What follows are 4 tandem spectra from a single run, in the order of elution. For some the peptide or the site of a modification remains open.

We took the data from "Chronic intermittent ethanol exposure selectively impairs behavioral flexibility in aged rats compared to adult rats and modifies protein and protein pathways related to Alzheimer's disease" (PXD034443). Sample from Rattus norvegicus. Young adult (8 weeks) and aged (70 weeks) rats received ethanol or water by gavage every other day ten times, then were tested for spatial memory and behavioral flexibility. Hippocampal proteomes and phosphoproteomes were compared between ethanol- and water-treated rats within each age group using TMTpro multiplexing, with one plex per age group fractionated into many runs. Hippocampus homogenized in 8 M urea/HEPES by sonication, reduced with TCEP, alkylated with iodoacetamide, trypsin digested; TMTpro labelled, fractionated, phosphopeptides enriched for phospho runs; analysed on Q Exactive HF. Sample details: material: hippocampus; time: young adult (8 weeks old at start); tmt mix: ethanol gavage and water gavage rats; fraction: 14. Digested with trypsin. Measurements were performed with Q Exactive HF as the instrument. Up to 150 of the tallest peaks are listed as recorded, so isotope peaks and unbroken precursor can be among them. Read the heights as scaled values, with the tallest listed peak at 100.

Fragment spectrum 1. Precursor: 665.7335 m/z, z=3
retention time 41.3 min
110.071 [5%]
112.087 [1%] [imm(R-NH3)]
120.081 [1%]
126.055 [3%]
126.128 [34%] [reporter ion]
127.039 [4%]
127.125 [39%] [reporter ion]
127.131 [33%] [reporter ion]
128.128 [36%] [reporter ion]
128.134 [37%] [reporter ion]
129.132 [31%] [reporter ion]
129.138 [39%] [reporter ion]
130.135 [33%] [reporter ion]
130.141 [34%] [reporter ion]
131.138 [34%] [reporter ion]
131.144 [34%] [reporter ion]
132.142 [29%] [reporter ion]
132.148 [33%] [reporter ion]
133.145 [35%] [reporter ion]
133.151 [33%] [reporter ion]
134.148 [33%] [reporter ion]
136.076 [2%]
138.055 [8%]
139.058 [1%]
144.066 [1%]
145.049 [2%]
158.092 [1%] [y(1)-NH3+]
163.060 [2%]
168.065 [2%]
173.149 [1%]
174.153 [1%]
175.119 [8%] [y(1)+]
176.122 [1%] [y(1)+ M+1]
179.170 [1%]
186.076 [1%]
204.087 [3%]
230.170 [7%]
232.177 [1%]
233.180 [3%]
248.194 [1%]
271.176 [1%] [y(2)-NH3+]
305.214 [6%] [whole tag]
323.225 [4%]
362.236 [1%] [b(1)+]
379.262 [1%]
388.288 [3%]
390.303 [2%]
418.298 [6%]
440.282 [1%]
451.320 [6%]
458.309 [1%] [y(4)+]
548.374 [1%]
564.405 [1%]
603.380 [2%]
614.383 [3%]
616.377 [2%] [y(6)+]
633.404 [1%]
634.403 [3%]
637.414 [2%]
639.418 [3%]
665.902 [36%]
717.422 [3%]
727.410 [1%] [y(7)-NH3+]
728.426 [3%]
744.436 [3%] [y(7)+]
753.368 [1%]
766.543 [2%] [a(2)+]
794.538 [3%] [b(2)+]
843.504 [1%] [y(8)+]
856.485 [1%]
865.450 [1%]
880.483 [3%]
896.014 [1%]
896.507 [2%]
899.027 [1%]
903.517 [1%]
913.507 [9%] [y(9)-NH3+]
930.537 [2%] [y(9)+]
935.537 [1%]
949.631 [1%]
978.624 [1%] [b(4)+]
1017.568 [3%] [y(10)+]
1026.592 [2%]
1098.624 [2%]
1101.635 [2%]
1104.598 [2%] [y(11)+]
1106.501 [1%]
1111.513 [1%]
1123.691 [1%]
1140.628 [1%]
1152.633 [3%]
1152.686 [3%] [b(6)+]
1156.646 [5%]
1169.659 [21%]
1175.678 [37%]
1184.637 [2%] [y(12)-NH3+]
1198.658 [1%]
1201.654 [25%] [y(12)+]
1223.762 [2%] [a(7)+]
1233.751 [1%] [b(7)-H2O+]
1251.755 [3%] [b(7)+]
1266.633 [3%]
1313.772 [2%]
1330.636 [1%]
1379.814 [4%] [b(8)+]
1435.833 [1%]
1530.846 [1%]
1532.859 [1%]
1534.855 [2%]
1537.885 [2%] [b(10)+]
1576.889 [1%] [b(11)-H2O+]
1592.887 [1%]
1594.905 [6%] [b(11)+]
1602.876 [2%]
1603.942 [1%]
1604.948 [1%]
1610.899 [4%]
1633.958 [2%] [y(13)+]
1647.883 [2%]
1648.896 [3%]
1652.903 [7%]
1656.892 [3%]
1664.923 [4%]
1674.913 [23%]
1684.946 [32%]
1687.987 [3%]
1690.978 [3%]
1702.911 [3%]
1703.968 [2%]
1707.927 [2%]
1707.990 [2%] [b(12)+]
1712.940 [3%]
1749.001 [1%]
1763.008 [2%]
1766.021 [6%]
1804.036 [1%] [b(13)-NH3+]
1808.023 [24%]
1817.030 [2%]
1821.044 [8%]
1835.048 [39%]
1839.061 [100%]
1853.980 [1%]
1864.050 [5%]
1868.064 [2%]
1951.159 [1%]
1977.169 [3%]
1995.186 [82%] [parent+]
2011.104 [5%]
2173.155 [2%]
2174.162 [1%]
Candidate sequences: {"(tmtpro)-GK(tmtpro)PSSSVQGTGLIR": "99%"}
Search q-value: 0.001; Stretches of unproven order: G9-T10

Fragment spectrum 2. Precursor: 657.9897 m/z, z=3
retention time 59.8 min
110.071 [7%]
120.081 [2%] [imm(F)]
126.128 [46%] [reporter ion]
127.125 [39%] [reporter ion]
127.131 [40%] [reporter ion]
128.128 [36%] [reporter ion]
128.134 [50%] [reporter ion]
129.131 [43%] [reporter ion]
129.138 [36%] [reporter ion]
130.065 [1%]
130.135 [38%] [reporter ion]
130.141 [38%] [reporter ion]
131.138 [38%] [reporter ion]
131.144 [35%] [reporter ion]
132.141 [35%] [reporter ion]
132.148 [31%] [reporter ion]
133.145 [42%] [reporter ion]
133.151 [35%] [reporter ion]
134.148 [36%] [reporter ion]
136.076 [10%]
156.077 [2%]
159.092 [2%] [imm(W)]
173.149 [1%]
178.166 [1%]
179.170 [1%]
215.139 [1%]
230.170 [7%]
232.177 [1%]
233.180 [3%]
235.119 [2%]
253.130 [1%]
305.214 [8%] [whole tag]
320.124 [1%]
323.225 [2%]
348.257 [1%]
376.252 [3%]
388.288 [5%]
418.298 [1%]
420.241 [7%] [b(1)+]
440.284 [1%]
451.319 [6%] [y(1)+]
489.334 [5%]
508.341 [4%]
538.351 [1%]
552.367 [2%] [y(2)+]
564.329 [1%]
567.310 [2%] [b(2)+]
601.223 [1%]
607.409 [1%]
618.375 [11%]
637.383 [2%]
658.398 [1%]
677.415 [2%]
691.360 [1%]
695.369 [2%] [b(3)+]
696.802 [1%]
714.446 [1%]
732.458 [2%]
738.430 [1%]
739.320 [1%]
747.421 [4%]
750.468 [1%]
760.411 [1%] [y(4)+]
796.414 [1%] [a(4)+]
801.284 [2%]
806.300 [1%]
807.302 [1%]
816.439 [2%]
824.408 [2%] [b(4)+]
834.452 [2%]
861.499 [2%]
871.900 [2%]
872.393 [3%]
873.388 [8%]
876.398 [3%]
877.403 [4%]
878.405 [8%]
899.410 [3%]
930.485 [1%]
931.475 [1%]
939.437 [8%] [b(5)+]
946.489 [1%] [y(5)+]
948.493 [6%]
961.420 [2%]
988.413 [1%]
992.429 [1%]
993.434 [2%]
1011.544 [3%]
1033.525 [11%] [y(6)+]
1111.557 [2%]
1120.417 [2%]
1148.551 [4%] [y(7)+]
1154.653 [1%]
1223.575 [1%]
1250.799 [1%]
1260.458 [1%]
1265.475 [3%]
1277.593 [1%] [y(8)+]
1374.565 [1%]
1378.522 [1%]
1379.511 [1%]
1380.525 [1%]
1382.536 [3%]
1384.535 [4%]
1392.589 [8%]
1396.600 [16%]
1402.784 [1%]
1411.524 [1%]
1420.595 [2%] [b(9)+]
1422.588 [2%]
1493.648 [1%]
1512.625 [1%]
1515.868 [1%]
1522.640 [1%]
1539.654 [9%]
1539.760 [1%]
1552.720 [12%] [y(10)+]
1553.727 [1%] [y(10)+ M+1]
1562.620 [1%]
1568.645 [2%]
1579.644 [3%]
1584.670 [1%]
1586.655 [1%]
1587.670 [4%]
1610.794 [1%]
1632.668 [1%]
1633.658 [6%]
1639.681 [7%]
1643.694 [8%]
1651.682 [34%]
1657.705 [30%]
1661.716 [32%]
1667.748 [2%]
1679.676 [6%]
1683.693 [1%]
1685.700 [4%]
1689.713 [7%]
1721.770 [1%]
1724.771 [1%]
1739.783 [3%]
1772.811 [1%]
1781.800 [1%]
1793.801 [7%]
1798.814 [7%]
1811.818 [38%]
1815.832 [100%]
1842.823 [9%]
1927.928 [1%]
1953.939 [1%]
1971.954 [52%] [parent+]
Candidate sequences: {"(tmtpro)-DFQEDSWGETK(tmtpro) with a sodium ion in place of a proton (+21.982 Da) (unlocalised)": "40%"}

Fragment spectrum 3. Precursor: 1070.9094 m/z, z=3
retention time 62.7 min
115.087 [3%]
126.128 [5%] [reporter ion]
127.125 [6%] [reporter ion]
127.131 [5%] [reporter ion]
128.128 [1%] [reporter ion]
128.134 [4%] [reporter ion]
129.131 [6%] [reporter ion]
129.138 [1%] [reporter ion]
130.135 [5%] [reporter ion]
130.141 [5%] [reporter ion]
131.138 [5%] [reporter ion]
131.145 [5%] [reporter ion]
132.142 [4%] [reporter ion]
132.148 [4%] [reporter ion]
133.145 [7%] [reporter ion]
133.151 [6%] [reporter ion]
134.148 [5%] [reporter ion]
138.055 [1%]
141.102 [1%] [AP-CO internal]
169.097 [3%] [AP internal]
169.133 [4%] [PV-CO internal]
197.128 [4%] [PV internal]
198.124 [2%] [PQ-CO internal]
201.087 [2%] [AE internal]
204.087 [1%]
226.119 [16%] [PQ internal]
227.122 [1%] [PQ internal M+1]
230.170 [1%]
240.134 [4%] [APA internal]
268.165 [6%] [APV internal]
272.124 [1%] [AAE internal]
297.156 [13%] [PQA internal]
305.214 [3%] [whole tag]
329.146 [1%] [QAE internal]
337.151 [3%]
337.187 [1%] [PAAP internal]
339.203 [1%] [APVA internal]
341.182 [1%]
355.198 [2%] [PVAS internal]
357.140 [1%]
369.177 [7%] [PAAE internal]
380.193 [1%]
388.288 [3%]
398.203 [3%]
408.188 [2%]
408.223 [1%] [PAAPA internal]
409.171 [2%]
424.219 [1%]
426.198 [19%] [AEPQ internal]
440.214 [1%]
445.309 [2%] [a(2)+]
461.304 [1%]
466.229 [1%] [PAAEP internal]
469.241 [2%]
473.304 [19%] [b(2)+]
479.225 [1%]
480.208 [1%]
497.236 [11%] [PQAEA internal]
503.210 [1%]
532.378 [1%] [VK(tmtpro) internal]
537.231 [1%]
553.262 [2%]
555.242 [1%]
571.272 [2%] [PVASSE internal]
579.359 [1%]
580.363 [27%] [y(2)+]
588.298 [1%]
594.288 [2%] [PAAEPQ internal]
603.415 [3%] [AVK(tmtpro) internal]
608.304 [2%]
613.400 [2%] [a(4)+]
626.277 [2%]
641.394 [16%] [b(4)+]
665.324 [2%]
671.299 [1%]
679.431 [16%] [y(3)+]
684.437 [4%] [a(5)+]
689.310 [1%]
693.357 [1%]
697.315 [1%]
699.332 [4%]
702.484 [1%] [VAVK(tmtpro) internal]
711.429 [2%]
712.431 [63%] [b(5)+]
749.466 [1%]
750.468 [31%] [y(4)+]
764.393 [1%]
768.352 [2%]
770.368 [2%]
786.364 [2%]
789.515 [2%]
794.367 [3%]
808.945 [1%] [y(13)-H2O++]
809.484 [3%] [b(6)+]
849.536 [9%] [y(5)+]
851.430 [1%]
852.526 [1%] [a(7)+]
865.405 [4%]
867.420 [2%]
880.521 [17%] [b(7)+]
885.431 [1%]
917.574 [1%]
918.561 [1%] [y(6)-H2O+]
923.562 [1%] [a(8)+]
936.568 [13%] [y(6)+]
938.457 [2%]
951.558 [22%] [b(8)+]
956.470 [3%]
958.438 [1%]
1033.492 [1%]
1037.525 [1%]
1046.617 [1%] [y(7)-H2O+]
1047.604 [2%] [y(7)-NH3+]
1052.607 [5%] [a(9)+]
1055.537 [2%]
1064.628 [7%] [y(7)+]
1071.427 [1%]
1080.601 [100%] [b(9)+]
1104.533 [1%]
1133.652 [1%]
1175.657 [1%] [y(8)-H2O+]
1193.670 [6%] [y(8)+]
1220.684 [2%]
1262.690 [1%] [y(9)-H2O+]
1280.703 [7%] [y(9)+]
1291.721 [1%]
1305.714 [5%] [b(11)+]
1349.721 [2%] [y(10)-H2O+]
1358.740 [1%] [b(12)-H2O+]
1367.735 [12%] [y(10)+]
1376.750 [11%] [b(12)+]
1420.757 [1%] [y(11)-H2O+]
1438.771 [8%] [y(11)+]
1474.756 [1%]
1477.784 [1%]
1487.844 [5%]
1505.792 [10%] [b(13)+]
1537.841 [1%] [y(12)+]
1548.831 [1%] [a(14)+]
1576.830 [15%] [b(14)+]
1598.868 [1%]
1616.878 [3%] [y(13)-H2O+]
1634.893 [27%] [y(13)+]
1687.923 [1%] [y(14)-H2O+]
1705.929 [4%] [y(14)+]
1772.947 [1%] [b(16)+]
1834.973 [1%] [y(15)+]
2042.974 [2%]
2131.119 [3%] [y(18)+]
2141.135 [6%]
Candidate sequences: {"(tmtpro)-PAPAAPAAEPQAEAPVASSEQSVAVK(tmtpro)E": "99%"}
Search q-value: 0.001; Stretches of unproven order: P1-A2, P3-A4, P10-Q11, K26-E27

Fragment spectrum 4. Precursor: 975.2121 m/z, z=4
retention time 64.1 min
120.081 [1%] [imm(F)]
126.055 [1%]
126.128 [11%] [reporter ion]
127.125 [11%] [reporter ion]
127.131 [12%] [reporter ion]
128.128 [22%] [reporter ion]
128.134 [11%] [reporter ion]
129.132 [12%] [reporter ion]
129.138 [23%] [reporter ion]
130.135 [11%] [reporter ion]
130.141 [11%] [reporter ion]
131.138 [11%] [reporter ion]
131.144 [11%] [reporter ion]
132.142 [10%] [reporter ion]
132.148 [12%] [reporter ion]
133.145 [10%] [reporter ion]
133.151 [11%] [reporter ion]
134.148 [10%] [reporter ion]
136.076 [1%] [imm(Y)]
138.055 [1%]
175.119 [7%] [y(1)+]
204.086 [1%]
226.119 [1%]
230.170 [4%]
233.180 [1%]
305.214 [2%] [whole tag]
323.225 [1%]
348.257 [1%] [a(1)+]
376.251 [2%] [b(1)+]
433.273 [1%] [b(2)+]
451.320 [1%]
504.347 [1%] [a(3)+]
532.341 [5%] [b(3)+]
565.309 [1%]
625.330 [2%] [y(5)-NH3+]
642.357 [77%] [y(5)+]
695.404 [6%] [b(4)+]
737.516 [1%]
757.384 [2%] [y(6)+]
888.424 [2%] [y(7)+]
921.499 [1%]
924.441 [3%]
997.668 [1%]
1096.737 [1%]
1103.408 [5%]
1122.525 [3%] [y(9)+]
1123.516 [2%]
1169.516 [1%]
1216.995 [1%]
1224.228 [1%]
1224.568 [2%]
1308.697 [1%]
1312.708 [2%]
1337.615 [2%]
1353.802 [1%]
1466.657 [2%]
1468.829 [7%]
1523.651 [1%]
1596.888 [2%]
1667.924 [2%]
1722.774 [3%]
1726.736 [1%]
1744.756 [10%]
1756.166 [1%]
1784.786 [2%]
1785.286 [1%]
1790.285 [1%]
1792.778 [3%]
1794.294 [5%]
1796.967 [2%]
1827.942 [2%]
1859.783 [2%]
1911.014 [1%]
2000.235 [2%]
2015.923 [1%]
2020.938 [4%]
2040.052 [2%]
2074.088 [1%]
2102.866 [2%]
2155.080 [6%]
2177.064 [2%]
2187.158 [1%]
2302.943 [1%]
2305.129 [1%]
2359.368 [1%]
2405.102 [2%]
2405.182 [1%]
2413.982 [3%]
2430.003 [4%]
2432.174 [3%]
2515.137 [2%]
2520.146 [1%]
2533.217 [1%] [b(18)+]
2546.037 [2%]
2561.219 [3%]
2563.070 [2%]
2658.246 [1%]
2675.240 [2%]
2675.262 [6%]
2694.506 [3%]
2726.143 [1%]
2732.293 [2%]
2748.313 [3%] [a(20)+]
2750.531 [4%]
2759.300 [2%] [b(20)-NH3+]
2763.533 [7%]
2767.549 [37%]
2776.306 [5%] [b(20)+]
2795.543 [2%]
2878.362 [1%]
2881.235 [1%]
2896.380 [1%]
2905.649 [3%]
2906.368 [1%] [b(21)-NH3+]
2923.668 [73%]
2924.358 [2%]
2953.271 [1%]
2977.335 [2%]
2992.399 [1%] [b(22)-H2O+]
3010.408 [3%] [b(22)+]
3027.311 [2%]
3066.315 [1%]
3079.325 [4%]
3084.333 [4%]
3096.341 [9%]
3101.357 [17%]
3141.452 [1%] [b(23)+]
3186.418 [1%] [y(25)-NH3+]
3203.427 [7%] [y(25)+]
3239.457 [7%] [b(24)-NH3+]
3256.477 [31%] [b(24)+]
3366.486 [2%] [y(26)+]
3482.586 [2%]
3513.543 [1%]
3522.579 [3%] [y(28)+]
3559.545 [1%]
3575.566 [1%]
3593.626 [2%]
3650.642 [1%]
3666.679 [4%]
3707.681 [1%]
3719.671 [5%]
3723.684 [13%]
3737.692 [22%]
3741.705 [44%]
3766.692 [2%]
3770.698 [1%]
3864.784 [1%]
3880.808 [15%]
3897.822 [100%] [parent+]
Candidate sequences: {"(tmtpro)-AGVYPDK(tmtpro)SFTENDEN(deam)GQAENFSMDPQLER": "60%", "(tmtpro)-AGVYPDK(tmtpro)SFTENDENGQAEN(deam)FSMDPQLER": "15%", "(tmtpro)-AGVYPDK(tmtpro)SFTEN(deam)DENGQAENFSMDPQLER": "10%"}